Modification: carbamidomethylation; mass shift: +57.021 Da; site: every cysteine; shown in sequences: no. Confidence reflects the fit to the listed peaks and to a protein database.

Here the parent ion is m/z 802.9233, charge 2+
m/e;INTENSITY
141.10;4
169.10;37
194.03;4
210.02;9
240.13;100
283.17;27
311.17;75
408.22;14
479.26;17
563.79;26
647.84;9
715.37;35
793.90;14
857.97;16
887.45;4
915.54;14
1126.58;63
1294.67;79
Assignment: PAAAPAPAATAPAAGSNAK
How sure: highly likely
Modified residues: none
Chemical formula: C69H113N21O23
Monoisotopic mass: 1603.8318 Da
Error: +0.1 ppm
Explained intensity: 90%
Cleavages seen: 7 of 18
Organism: Pseudomonas putida
Observed mass: 1603.832 Da
Residues whose order the peaks leave open: P1-A2, P7-A9, T10-A11, P12-K19
Fragment assignments: 715.37: y8+, 887.45: y10+, 1126.58: y13+, 563.79: y13++, 1294.67: y15+, 647.84: y15++, 169.10: b2+, 240.13: b3+, 311.17: b4+, 408.22: b5+, 479.26: b6+, 141.10: a2+, 283.17: a4+

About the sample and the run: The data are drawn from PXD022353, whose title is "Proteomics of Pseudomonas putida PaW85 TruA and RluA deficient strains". Taxon: Pseudomonas putida KT2440. Recorded for this sample: strain: PaW85 (KT2440 isogenic); material: whole cells; genotype: truA deletion; medium: M9 glucose + casamino acids; time: mid-log phase. enzyme=trypsin. The measurements were made on LTQ Orbitrap XL.